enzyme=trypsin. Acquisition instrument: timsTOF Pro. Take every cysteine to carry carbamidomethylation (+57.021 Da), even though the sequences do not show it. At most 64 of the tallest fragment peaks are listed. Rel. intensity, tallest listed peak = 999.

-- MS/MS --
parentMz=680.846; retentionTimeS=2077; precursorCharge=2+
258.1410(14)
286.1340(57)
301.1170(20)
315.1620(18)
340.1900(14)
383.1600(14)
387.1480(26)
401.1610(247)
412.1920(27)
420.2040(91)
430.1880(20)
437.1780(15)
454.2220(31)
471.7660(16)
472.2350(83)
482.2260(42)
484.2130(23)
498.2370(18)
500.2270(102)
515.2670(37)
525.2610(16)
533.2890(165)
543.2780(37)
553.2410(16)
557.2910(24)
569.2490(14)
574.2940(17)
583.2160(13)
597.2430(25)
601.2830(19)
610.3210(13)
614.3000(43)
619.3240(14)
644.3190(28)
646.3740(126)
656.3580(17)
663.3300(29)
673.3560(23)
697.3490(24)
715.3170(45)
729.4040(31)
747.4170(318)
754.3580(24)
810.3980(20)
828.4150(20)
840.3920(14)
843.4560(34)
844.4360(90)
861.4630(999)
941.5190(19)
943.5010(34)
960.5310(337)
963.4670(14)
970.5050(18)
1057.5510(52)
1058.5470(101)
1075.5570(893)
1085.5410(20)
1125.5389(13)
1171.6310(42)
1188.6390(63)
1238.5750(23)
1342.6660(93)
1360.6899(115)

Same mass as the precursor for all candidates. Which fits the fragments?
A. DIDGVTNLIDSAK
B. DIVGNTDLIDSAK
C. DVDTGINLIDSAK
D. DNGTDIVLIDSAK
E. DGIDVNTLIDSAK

Pick E, DGIDVNTLIDSAK. Tally of matched b and y ions: 10 for A, 5 for B, 6 for C, 5 for D and 12 for E.

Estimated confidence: 99%
Labelled peaks:
258.14	a3
286.13	b3
315.16	internal-VNT
383.16	b4-H2O
401.16	b4
420.20	y4
430.19	internal-DVNT
471.77	y9-H2O 2+
472.24	a5
482.23	b5-H2O
500.23	b5
533.29	y5
597.24	b6-NH3
646.37	y6
715.32	b7
729.40	y7-H2O
747.42	y7
810.40	b8-H2O
828.42	b8
843.46	y8-H2O
844.44	y8-NH3
861.46	y8
943.50	y9-NH3
960.53	y9
1057.55	y10-H2O
1058.55	y10-NH3
1075.56	y10
1125.54	b11-H2O
1171.63	y11-NH3
1188.64	y11
1360.69	precursor